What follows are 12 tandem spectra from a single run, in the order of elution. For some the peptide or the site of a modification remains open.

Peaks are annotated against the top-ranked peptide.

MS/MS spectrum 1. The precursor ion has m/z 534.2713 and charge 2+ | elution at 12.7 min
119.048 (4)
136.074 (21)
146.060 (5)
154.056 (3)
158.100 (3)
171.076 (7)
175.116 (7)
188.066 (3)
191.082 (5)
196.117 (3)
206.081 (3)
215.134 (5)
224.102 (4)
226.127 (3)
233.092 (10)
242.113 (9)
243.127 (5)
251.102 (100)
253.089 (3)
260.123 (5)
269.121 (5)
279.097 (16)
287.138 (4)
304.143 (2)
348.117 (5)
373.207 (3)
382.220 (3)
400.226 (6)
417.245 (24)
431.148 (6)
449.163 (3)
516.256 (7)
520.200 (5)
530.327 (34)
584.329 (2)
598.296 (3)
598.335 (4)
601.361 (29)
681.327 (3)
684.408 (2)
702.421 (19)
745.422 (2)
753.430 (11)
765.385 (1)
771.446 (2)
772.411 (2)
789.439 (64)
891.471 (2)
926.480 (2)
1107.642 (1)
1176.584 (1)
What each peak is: 175.116: y1; 417.245: y3; 530.327: y4; 601.361: y5; 702.421: y6; 789.439: y7; 279.097: b2; 287.138: y2-NH3; 400.226: y3-NH3; 584.329: y5-NH3; 684.408: y6-H2O; 771.446: y7-H2O; 772.411: y7-NH3; 348.117: b3-H2O; 449.163: b4-H2O; 520.200: b5-H2O; 251.102: a2; 242.113: internal-STA-H2O; 260.123: internal-STA; 373.207: internal-STAI; 136.074: imm. Y
Shortlist:
1. DYSTAILER: 99%
Modifications: none
Intensity explained: 75%

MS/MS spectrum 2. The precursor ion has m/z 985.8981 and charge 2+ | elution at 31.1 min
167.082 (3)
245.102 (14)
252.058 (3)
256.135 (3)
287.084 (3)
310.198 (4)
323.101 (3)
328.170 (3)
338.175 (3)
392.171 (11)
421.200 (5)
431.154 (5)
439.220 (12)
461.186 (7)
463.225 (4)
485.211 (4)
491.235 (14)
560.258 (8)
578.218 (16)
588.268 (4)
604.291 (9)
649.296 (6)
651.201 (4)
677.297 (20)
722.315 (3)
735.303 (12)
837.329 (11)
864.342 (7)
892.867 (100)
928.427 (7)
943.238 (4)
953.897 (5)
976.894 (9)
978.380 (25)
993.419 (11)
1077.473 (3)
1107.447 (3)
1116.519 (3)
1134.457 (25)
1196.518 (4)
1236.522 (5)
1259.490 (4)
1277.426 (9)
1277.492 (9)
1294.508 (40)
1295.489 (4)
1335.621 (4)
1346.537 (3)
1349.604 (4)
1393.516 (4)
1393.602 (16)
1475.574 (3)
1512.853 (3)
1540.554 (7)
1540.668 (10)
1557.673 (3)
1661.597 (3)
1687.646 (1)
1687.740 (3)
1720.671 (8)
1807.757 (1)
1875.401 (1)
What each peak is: 491.235: y4; 677.297: y6; 837.329: y7; 1134.457: b9; 1294.508: b10; 1196.518: b10-H3PO4; 976.894: prec-H2O^2
Shortlist:
1. T[+79.9663]FSNS[+79.9663]VPLKC[+57.0215]EGGVC[+57.0215]R: 40%
2. T[+79.9663]FS[+79.9663]NSVPLKC[+57.0215]EGGVC[+57.0215]R: 15%
Positional isomers that this scan does not fully resolve.

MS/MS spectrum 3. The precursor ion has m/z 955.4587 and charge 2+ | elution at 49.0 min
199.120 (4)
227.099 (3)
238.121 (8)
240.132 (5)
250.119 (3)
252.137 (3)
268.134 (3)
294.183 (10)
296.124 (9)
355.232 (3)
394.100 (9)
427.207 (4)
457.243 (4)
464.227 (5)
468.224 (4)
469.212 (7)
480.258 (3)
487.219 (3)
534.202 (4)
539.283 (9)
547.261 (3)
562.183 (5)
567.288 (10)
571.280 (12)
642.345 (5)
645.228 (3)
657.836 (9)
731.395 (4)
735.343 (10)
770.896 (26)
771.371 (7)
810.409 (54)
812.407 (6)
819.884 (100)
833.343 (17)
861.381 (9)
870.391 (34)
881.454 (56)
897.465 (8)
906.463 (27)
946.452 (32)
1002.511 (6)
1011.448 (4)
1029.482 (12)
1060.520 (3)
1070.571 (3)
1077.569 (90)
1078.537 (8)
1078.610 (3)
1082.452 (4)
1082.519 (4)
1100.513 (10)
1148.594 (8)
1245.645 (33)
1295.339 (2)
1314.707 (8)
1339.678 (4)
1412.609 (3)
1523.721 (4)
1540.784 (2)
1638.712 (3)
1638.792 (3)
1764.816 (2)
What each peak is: 294.183: y2; 457.243: y3; 571.280: y4; 810.409: y7; 881.454: y8; 1077.569: y10; 539.283: y10^2; 1148.594: y11; 1245.645: y12; 819.884: y15^2; 870.391: y16^2; 833.343: b8; 1029.482: b10; 1100.513: b11; 1314.707: y13-H3PO4; 657.836: y13-H3PO4^2; 1523.721: y14-H2O; 1540.784: y15-H3PO4; 770.896: y15-H3PO4^2; 567.288: b6-H3PO4; 1011.448: b10-H2O; 1002.511: b11-H3PO4; 906.463: prec-H3PO4^2; 946.452: prec-H2O^2; 240.132: internal-APA; 394.100: internal-PES[+79.9663]
Shortlist:
1. VATPES[+79.9663]PAPVAPAANYFK: 99%
Modifications: phosphorylation on S6
Intensity explained: 77%

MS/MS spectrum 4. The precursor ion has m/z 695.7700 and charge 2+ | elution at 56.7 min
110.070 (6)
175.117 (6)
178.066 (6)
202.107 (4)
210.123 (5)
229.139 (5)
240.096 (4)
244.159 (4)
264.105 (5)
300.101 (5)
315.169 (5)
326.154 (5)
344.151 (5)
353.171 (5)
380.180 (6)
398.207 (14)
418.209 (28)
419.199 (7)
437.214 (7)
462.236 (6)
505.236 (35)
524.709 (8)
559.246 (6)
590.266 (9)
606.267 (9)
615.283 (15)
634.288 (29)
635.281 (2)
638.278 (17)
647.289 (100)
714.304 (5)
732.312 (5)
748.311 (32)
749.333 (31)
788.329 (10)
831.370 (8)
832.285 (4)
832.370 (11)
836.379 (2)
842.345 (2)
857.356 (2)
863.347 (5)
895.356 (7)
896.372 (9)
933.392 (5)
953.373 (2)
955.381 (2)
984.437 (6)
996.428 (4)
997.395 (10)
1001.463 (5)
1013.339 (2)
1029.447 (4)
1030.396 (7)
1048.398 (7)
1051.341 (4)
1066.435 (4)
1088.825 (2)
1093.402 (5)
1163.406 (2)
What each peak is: 175.117: y1; 418.209: y4; 505.236: y5; 634.288: y6; 748.311: y7; 895.356: y8; 1163.406: y10; 315.169: b4; 344.151: y3-NH3; 210.123: b3-H2O; 398.207: b5-H3PO4; 788.329: b8-H3PO4; 1013.339: b10-NH3
Shortlist:
1. GGLST[+79.9663]M[+15.9949]NESGGER: 55%
2. GGLS[+79.9663]TM[+15.9949]NESGGER: 45%
Positional isomers that this scan does not fully resolve.

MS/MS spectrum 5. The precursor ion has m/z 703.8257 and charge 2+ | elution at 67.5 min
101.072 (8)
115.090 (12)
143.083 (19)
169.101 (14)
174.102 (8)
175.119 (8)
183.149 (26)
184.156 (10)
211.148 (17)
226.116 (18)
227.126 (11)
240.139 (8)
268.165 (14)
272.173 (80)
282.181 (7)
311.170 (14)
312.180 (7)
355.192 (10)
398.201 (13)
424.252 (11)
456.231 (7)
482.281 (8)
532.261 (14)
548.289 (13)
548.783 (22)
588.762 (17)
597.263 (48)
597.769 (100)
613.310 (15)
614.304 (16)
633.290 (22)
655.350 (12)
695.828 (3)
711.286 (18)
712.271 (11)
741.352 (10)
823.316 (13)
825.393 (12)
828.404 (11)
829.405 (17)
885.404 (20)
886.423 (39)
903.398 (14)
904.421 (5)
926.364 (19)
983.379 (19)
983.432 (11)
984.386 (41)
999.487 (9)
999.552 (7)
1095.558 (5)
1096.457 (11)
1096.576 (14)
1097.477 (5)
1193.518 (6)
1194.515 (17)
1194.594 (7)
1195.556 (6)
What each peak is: 175.119: y1; 272.173: y2; 711.286: y6; 926.364: y8; 983.379: y9; 1096.457: y10; 1193.518: y11; 597.263: y11^2; 143.083: b2; 311.170: b4; 424.252: b5; 613.310: y6-H3PO4; 741.352: y7-H3PO4; 828.404: y8-H3PO4; 885.404: y9-H3PO4; 1095.558: y11-H3PO4; 548.289: y11-H3PO4^2; 588.762: y11-NH3^2; 268.165: internal-PLG; 282.181: internal-APL; 355.192: internal-PLGS
Shortlist:
1. AAAPLGSQGTNS[+79.9663]PR: 95%
Modifications: phosphorylation on S12
Intensity explained: 39%

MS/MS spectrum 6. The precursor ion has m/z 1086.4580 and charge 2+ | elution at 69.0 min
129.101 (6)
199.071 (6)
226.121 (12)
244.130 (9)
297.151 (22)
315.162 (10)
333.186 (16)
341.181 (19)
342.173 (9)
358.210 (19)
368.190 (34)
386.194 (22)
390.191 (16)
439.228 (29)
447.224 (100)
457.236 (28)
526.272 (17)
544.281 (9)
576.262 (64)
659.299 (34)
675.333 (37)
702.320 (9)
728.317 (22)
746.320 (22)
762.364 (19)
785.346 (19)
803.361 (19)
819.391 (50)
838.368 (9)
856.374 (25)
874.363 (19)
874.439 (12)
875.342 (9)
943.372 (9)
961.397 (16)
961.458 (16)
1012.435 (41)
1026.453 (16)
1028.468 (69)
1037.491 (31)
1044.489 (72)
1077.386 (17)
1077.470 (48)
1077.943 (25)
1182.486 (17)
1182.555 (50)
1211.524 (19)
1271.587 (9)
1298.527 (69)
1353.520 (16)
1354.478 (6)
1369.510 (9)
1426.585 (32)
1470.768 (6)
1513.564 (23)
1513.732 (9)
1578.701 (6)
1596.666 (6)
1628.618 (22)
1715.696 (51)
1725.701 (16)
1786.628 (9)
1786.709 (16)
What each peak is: 390.191: y4; 447.224: y5; 576.262: y6; 675.333: y7; 762.364: y8; 819.391: y9; 1044.489: y11; 1298.527: y13; 1426.585: y15; 1628.618: y17; 1715.696: y18; 1786.709: y19; 244.130: b3; 315.162: b4; 457.236: b6; 544.281: b7; 659.299: b8; 746.320: b9; 803.361: b10; 1353.520: b15; 1596.666: b18; 1725.701: b19; 129.101: y1-H2O; 1271.587: y14-H3PO4; 226.121: b3-H2O; 297.151: b4-H2O; 368.190: b5-H2O; 439.228: b6-H2O; 526.272: b7-H2O; 728.317: b9-H2O; 785.346: b10-H2O; 856.374: b11-H2O; 1077.470: prec-H2O^2; 1077.943: prec-NH3^2
Shortlist:
1. ATAAAASDSGASS[+79.9663]PQGSVEGGGEK: 85%
2. ATAAAASDSGAS[+79.9663]SPQGSVEGGGEK: 10%
Positional isomers that this scan does not fully resolve.
Modifications: phosphorylation on S13
Intensity explained: 66%

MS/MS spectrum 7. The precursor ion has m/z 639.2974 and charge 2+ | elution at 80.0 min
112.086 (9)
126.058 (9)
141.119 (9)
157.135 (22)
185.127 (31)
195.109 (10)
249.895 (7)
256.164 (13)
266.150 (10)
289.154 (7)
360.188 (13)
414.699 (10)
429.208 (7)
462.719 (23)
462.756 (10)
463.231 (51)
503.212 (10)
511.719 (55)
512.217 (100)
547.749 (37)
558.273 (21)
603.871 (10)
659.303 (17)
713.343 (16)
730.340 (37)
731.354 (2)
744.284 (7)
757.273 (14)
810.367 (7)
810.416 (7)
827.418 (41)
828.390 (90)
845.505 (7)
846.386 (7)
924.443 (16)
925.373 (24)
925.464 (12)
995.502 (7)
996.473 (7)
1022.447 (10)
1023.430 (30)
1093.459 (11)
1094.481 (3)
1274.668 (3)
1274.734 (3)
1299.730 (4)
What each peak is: 289.154: y3; 757.273: y7; 925.373: y9; 511.719: y10^2; 1093.459: y11; 185.127: b2; 256.164: b3; 659.303: y7-H3PO4; 730.340: y8-H3PO4; 924.443: y10-H3PO4; 462.719: y10-H3PO4^2; 157.135: a2; 266.150: internal-APP; 112.086: imm. R-NH3
Shortlist:
1. AIAPPATES[+79.9663]AGGR: 90%
2. AIAPPAT[+79.9663]ESAGGR: 5%
Positional isomers that this scan does not fully resolve.
Modifications: phosphorylation on S9
Intensity explained: 34%

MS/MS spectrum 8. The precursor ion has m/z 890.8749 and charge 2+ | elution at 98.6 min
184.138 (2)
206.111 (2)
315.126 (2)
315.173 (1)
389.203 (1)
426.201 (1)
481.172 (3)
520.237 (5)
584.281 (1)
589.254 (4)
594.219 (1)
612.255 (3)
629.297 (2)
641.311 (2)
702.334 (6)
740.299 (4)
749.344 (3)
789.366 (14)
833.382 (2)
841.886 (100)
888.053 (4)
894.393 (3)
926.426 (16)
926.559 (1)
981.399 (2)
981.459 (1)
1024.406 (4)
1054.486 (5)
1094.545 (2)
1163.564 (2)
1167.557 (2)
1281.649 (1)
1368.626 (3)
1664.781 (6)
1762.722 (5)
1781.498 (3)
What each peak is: 520.237: y4; 1024.406: y8; 315.126: b3; 629.297: b6; 894.393: b8; 589.254: y5-H3PO4; 702.334: y6-H3PO4; 789.366: y7-H3PO4; 926.426: y8-H3PO4; 1054.486: y9-H3PO4; 1167.557: y10-H3PO4; 584.281: y10-H3PO4^2; 641.311: y11-H3PO4^2; 1368.626: y12-H3PO4; 749.344: y13-H3PO4^2; 612.255: b6-NH3; 1163.564: b11-H3PO4; 841.886: prec-H3PO4^2
Shortlist:
1. GQESNLQHSLS[+79.9663]C[+57.0215]NAR: 99%
Modifications: phosphorylation on S11 and carbamidomethylation on C12
Intensity explained: 80%

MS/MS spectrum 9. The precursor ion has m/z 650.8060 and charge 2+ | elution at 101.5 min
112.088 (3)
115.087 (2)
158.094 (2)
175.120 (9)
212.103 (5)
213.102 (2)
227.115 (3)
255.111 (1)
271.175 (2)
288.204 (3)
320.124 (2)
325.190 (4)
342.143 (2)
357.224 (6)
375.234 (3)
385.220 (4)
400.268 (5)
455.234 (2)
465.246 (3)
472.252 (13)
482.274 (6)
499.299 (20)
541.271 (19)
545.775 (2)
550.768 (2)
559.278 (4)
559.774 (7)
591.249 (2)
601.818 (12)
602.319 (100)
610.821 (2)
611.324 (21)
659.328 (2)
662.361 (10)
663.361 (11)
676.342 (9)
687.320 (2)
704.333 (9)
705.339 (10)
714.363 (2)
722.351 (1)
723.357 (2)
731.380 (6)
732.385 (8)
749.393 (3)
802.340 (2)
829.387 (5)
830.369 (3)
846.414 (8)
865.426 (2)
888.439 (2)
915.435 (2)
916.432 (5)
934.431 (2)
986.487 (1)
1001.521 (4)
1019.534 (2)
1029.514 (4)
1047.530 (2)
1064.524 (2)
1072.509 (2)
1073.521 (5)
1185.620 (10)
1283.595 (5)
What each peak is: 175.120: y1; 288.204: y2; 499.299: y4; 662.361: y5; 357.224: b3; 472.252: b4; 320.124: b5^2; 158.094: y1-NH3; 271.175: y2-NH3; 385.220: y3-NH3; 482.274: y4-NH3; 731.380: y6-H3PO4; 846.414: y7-H3PO4; 541.271: b5-H3PO4; 704.333: b6-H3PO4; 915.435: b8-H3PO4; 601.818: prec-H3PO4^2; 325.190: internal-PNL; 112.088: imm. R-NH3
Shortlist:
1. ISRDS[+79.9663]YPNLR: 99%
Modifications: phosphorylation on S5
Intensity explained: 34%

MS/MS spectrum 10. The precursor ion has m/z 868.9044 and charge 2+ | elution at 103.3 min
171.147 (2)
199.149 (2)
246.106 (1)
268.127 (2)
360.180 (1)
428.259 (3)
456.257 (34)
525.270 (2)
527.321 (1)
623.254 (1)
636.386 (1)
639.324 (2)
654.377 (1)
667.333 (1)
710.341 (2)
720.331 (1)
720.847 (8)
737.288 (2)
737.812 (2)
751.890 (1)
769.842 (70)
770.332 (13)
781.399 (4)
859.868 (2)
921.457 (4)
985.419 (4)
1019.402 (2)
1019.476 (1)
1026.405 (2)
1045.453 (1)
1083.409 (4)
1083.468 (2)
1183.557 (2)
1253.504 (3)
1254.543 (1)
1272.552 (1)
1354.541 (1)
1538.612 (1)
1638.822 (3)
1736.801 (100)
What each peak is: 456.257: y4; 623.254: y5; 737.288: y6; 1026.405: y9; 1083.409: y10; 769.842: y15^2; 654.377: b7; 525.270: y5-H3PO4; 639.324: y6-H3PO4; 781.399: y8-H3PO4; 720.847: y15-H3PO4^2; 1183.557: b13-H3PO4; 171.147: a2; 1736.801: prec; 246.106: internal-STG
Shortlist:
1. VVPSTGIGM[+15.9949]AANS[+79.9663]PPSR: 90%
Modifications: oxidation on M9 and phosphorylation on S13
Intensity explained: 80%

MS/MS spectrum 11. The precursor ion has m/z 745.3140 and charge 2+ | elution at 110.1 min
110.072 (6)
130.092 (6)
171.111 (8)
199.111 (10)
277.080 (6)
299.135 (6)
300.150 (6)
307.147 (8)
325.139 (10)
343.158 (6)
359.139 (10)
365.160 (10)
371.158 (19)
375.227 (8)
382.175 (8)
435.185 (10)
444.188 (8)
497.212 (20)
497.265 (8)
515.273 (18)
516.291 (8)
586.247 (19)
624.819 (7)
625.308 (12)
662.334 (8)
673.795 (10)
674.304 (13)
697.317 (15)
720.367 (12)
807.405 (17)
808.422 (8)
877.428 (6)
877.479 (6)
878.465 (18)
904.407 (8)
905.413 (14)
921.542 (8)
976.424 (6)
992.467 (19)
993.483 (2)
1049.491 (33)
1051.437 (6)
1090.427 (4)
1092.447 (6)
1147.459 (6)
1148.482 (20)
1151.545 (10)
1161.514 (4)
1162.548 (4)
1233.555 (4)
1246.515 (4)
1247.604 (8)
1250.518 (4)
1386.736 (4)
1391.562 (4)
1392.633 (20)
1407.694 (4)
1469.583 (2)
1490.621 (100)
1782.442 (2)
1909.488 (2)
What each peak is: 375.227: y3; 1090.427: y10; 1147.459: y11; 343.158: b4; 586.247: b7; 515.273: y5-H3PO4; 662.334: y6-H3PO4; 444.188: y8-NH3^2; 877.428: y9-H3PO4; 992.467: y10-H3PO4; 1049.491: y11-H3PO4; 1247.604: y13-H3PO4; 382.175: b5-H2O
Shortlist:
1. SGPTGDASGFAS[+79.9663]VEK: 90%
2. SGPTGDAS[+79.9663]GFASVEK: 5%
Positional isomers that this scan does not fully resolve.
Modifications: phosphorylation on S12
Intensity explained: 23%

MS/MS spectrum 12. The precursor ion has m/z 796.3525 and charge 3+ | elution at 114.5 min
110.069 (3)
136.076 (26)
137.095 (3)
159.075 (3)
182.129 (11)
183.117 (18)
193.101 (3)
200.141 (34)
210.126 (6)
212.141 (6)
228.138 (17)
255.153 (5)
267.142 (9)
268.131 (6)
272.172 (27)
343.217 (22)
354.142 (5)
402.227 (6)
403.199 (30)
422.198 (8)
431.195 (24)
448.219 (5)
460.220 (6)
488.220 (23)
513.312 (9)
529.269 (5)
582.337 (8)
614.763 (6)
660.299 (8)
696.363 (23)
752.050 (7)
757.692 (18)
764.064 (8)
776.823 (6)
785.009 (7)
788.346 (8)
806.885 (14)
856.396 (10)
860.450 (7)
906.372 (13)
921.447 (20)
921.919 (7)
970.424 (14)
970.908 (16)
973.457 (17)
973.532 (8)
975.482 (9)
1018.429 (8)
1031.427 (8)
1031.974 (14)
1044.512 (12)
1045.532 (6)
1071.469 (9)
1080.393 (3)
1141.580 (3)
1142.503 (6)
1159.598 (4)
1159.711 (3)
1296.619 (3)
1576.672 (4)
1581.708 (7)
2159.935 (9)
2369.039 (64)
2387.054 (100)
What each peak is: 272.172: y2; 513.312: y5; 1071.469: y11; 1142.503: y12; 776.823: y16^2; 906.372: y19^2; 970.424: y21^2; 2159.935: y23; 228.138: b2; 448.219: b4; 582.337: y6-H3PO4; 1044.512: y12-H3PO4; 1296.619: y14-H3PO4; 806.885: y18-H3PO4^2; 921.447: y21-H3PO4^2; 210.126: b2-H2O; 267.142: b3-H2O; 268.131: b3-NH3; 431.195: b4-NH3; 488.220: b5-NH3; 660.299: b7-NH3; 614.763: b13-NH3^2; 1576.672: b17-NH3; 788.346: b17-H2O^2; 200.141: a2; 2387.054: prec; 159.075: internal-TG; 354.142: internal-THD; 110.069: imm. H; 136.076: imm. Y
Shortlist:
1. QVGYGATGTGTHDAGGYGGS[+79.9663]GIAPR: 90%
Modifications: phosphorylation on S20
Intensity explained: 54%

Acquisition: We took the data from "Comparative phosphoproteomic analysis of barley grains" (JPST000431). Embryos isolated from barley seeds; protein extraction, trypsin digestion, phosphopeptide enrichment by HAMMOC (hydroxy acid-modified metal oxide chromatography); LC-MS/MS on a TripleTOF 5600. Sample details: organism: Hordeum vulgare; material: seed embryo; extract: phosphopeptide enrichment (HAMMOC). Enzyme used for proteolysis: trypsin. For these measurements the instrument was TripleTOF 5600.